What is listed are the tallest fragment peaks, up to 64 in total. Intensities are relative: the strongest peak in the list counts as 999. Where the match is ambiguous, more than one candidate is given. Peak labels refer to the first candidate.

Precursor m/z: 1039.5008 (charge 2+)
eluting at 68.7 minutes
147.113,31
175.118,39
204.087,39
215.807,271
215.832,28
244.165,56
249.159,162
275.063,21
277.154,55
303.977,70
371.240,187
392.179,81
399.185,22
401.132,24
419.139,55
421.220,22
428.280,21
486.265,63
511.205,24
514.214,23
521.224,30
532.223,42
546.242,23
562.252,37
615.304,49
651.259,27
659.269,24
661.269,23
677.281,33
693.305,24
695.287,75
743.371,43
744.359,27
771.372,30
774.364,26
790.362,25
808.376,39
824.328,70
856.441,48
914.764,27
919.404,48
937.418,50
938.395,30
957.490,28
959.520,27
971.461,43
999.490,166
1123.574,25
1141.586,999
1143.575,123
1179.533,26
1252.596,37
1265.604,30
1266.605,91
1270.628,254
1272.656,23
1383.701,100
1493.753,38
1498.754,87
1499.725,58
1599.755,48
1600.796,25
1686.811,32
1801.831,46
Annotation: y1 = 175.118; y3 = 371.240; y4 = 486.265; y5 = 615.304; y6 = 743.371; y7 = 856.441; y8 = 957.490; y10 = 1141.586; y11 = 1270.628; y12 = 1383.701; y13 = 1498.754; y14 = 1599.755; y15 = 1686.811; y16 = 1801.831; b2 = 277.154; b3 = 392.179; b6 = 695.287; b7 = 808.376; b8 = 937.418; y10-H2O = 1123.574; y11-H2O = 1252.596; b5-H2O = 562.252; b6-H2O = 677.281; b7-H2O = 790.362; b8-H2O = 919.404; a2 = 249.159; DSTD internal = 419.139
Interpretation: YIDSTDLEPSTLQEDPVR [99%]
Modifications: none
Formula: C89H140N22O35
Calculated mass: 2076.9851 Da
Mass error: +0.9 ppm
Cleavages seen: 14 of 17
From protein: CTP synthase (CTPS1, F6QNF3)
Organism: Bos taurus
Neutral mass: 2076.987 Da
Order taken from the database: Y1-I2, P9-S10, P16-V17

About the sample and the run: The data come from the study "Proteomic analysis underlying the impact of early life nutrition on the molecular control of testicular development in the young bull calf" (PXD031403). Sample from Bos taurus. The sample: material: testes parenchyma. The enzyme used for digestion was trypsin. Fragmentation was carried out by HCD, with Q Exactive as the instrument.